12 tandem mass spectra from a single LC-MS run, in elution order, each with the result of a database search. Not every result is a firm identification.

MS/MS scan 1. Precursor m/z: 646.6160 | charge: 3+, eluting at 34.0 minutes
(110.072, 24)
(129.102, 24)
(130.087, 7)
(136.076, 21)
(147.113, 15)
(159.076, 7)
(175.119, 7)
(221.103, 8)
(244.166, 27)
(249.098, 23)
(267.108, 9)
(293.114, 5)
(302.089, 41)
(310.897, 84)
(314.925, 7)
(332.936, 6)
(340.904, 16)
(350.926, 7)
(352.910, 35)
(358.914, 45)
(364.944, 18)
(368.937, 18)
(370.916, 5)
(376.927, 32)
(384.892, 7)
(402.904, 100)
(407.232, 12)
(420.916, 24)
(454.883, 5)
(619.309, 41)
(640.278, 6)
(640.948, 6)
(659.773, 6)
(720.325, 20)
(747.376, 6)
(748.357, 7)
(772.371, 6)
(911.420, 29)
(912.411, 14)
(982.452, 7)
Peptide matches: {"N[Deamidated]GSDHKNNSAYEPDYPK selected as M+1": "75%", "NGSDHKN[Deamidated]NSAYEPDYPK selected as M+1": "10%", "NGSDHKNN[Deamidated]SAYEPDYPK selected as M+1": "5%"}
From protein: La protein 1 (LA1, Q93ZV7)
Peaks accounted for for the first candidate:
619.309  y5+
911.420  y7+
244.166  y2+
110.072  Imm-H
129.102  y1-H2O+
136.076  Imm-Y
147.113  y1+
407.232  y3+
130.087  y1-NH3+
982.452  y8+
748.357  y6+
659.773  b12++
640.278  b6+

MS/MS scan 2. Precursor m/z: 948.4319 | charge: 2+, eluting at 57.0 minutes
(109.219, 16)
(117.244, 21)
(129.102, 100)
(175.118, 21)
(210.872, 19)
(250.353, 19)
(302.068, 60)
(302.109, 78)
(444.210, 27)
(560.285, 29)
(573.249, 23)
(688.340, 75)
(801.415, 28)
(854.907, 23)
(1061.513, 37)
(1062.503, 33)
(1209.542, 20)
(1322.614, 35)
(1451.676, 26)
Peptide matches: {"DAKEENFEMLQQQER selected as M+1": "99%"}
Peaks accounted for:
688.340  y5+
1061.513  y8+
1322.614  y10+
560.285  y4+
801.415  y6+
444.210  b4+
1451.676  y11+
573.249  b5+
854.907  y13++
175.118  y1+

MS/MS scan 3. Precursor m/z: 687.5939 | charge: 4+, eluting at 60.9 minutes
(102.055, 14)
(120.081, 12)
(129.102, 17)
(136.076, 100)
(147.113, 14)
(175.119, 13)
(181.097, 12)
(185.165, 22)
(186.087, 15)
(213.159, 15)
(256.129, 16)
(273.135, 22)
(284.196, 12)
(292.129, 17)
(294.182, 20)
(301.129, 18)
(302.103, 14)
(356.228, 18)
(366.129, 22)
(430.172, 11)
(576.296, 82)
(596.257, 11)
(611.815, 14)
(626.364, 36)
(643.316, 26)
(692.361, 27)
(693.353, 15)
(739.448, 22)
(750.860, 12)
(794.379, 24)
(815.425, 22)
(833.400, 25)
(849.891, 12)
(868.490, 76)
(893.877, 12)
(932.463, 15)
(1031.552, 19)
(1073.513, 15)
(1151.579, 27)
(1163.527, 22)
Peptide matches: {"IIRNEIEYQSDYAPPHQPATEFK selected as M+1": "99%"}
Peaks accounted for:
136.076  Imm-Y
576.296  y10++
868.490  b7+
626.364  b5+
1151.579  y10+
692.361  y6+
794.379  y14++
739.448  b6+
366.129  internal SDY
294.182  y2+
1031.552  b8+
292.129  internal YQ
129.102  y1-H2O+
693.353  y12++
102.055  Imm-E
147.113  y1+
611.815  y11++
120.081  Imm-F
849.891  y15-NH3++
750.860  y13++

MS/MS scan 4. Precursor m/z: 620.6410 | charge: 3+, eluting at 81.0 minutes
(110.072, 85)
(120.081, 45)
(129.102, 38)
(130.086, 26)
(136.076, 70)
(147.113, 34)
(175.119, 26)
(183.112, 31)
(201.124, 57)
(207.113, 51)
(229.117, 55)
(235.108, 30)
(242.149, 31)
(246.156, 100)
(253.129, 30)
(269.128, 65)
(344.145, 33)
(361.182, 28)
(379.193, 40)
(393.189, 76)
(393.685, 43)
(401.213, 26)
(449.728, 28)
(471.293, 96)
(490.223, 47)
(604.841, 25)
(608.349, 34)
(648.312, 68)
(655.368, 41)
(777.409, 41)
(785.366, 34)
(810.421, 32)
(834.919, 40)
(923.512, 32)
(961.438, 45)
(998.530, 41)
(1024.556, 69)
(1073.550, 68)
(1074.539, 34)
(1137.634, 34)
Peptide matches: {"RETFNHLASWLEEAR selected as M+1": "50%"}
Peaks accounted for:
246.156  y2+
110.072  Imm-H
393.189  b6++
648.312  b5+
269.128  b2-NH3+
120.081  Imm-F
393.685  y6-NH3++
1074.539  y9+
785.366  b6+
449.728  b7++
175.119  y1+

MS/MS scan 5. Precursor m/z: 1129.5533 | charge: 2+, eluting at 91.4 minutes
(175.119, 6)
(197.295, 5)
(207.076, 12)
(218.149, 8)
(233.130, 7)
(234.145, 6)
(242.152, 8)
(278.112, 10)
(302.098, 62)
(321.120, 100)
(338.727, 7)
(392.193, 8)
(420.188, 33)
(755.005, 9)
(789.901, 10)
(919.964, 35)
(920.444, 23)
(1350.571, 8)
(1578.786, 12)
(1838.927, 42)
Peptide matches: {"[Carbamyl]-YNVPYPTLYAIESENKDAK": "40%"}
Peaks accounted for:
321.120  b2+
1838.927  y16+
919.964  y16++
420.188  b3+
920.444  y8+
207.076  b1+
1578.786  y14+
789.901  y14++
392.193  a3+
218.149  y2+

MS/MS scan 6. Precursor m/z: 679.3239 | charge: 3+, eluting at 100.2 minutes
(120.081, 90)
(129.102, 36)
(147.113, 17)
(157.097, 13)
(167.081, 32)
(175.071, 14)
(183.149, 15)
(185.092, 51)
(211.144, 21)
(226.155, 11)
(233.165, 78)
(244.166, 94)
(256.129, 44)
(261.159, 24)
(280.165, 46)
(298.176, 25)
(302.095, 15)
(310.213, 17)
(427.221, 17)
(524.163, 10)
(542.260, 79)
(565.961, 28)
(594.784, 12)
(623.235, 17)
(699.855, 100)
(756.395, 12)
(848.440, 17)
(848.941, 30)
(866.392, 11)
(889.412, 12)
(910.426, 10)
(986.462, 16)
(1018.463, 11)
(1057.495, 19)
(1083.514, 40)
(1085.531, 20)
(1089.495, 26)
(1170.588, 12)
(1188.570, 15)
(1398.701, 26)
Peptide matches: {"KIGDDFFSFIVDC[Trioxidation]KEPK": "35%"}
Peaks accounted for:
244.166  y2+
120.081  Imm-F
256.129  b5-H2O++
129.102  y1-H2O+
1057.495  b9+
147.113  y1+
1170.588  b10+
226.155  y2-H2O+
866.392  y7+
524.163  internal DC[Trioxidation]KE
910.426  b8+

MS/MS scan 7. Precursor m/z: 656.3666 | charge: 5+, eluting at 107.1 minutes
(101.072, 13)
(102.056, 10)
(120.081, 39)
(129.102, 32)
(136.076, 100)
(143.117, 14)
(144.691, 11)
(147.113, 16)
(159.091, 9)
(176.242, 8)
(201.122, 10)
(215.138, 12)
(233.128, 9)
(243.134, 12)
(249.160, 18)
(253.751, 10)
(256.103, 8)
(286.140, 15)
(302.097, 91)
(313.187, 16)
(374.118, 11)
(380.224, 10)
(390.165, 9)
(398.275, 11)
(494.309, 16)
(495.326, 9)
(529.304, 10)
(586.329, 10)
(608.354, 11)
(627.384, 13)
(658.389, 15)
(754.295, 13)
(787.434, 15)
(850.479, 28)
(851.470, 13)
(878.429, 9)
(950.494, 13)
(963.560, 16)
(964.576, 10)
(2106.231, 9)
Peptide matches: {"LKGVPYEYLEEDLPNKTPLLLELNPLHK selected as M+2": "85%"}
Peaks accounted for:
136.076  Imm-Y
129.102  y1-H2O+
850.479  y7+
147.113  y1+
494.309  y4+
963.560  y8+
787.434  b7+
658.389  b6+
950.494  b8+
608.354  y5+
398.275  b4+
374.118  internal EED
102.056  Imm-E
380.224  y3-NH3+
495.326  b5+
390.165  internal PYE

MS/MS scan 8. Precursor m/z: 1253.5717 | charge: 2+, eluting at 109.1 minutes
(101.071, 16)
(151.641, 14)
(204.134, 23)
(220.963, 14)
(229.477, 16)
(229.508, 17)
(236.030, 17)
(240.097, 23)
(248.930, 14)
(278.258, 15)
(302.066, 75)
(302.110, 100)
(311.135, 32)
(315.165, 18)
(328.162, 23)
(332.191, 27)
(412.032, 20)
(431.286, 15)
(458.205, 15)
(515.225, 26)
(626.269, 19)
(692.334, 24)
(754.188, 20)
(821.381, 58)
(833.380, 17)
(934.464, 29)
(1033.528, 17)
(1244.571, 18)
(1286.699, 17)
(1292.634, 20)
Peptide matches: {"QQAFGYSSEDVQMVIESMAAQGK selected as M+2": "70%", "Q[Deamidated]QAFGYSSEDVQMVIESMAAQGK selected as M+1": "15%"}
The extra dalton could be deamidation or an isotope peak.
Peaks accounted for for the first candidate:
821.381  y8+
311.135  b3-NH3+
934.464  y9+
332.191  y3+
515.225  b5-NH3+
692.334  y7+
240.097  b2-NH3+
328.162  b3+
204.134  y2+
1292.634  y12+
315.165  y3-NH3+
1033.528  y10+
101.071  a1+
458.205  b4-NH3+

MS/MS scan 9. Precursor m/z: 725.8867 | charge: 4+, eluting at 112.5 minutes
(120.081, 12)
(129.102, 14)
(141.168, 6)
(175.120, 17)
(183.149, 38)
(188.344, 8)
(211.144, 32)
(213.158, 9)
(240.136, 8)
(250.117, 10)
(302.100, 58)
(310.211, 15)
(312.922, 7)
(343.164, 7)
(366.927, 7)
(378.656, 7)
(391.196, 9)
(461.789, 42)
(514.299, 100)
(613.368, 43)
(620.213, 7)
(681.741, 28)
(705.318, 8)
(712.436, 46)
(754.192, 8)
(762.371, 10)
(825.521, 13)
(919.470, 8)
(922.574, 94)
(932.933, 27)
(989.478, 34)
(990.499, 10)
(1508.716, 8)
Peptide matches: {"EKIDDEYRVNM[Oxidation]ILDNLPLVVPIER selected as M+1": "90%"}
Peaks accounted for:
514.299  y4+
922.574  y8+
712.436  y6+
613.368  y5+
461.789  y8++
183.149  internal LP-CO
989.478  b16++
211.144  internal LP
175.120  y1+
310.211  internal PLV
825.521  y7+
213.158  internal LV
705.318  b11++
240.136  b2-H2O+
343.164  internal LDN

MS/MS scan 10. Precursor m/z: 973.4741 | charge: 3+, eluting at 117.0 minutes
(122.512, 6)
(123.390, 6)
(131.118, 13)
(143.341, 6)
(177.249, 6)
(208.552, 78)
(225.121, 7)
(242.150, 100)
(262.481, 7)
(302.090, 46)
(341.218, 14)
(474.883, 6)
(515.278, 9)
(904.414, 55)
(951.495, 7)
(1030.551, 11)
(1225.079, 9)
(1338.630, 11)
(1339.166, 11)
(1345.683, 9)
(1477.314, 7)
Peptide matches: {"LQVQSFDEEVM[Oxidation]HIAGSLLPENTGC[Carbamidomethyl]VK selected as M+1": "60%"}
Peaks accounted for:
242.150  b2+
904.414  y8+
341.218  b3+
1338.630  y24++
1225.079  y22++
1345.683  y13+
225.121  b2-NH3+

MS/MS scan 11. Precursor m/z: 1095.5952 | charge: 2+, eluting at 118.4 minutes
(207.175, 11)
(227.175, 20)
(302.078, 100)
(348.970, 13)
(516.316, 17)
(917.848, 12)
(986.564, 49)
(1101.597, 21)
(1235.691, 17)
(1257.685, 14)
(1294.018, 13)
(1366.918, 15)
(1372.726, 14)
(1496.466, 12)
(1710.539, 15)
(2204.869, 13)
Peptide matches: {"LLYLDSLN[Deamidated]GVDPM[Oxidation]ILNALAK": "85%", "LLYLDSLNGVDPM[Oxidation]ILNALAK selected as M+1": "5%"}
The extra dalton could be deamidation or an isotope peak.
Precursor error: +4.8 ppm
Peaks accounted for for the first candidate:
986.564  y9+
1101.597  y10+
227.175  b2+
516.316  y5+
1372.726  y13+
1257.685  y12+

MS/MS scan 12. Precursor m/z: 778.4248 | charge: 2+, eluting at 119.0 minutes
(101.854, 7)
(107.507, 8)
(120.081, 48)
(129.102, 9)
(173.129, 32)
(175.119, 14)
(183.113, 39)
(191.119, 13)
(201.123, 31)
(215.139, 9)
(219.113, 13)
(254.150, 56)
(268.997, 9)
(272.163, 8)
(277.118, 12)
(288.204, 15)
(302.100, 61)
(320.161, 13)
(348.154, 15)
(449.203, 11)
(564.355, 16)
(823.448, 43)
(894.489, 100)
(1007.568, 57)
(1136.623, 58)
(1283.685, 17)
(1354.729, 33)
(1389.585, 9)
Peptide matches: {"VTAFEIAQMYILR selected as M+1": "99%"}
Peaks accounted for:
894.489  y7+
1136.623  y9+
1007.568  y8+
254.150  b3-H2O+
120.081  Imm-F
823.448  y6+
183.113  b2-H2O+
1354.729  y11+
173.129  a2+
201.123  b2+
1283.685  y10+
564.355  y4+
348.154  internal AFE
288.204  y2+
175.119  y1+
320.161  internal TAF
191.119  internal AF-CO
219.113  internal AF
277.118  internal FE
449.203  internal TAFE
272.163  b3+

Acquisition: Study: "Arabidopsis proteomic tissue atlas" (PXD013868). The sample material stems from Arabidopsis thaliana. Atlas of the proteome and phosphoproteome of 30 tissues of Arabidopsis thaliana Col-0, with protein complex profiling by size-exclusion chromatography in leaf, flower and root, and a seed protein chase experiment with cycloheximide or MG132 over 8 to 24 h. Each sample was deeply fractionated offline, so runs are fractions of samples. The sample: strain: Columbia-0; genotype: wild type. Digest: trypsin. How were the spectra acquired? On Q Exactive HF, using HCD.